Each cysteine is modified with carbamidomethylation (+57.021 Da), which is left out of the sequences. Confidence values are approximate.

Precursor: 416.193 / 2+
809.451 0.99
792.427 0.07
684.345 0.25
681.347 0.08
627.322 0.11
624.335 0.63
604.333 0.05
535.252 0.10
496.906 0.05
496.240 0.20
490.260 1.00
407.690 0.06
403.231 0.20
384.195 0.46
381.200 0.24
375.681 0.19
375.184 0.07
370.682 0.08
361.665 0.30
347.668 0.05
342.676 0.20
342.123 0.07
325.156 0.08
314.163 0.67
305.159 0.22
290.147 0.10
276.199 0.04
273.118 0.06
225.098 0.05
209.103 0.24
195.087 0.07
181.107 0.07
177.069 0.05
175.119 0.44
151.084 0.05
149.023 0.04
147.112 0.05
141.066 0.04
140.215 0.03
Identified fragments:
m/z 175.119: y1 +R
m/z 290.147: y2 +D
m/z 403.231: y3 +I
m/z 490.260: y4 +S
m/z 627.322: y5 +H
m/z 314.163: y5^2+
m/z 684.345: y6 +G
m/z 342.676: y6^2+
m/z 342.123: b3 +M(ox)GH
m/z 273.118: y2-17
m/z 305.159: y5-18^2+
m/z 141.066: b2-64
m/z 177.069: a2
m/z 384.195: precursor-64^2+
m/z 195.087: internal GH
m/z 225.098: internal HS
Possible sequences:
1. M(ox)GHSIDR (prob. 99%)
Modifications: oxidation on M1
Cleavages seen: 6 of 6
From protein: Large ribosomal subunit protein bL9 (rplI, Q6MRP1)
Residues the ladder does not order: none

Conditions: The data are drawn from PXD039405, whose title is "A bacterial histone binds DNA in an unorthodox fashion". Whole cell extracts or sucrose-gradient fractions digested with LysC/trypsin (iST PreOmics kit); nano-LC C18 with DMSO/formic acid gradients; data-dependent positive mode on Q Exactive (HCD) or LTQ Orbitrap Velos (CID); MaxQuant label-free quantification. Sample conditions: organism: Bdellovibrio bacteriovorus; material: cells; extract: whole cell extract; method: Q Exactive, HCD, 120 min gradient. Protease: trypsin. Fragmentation = HCD.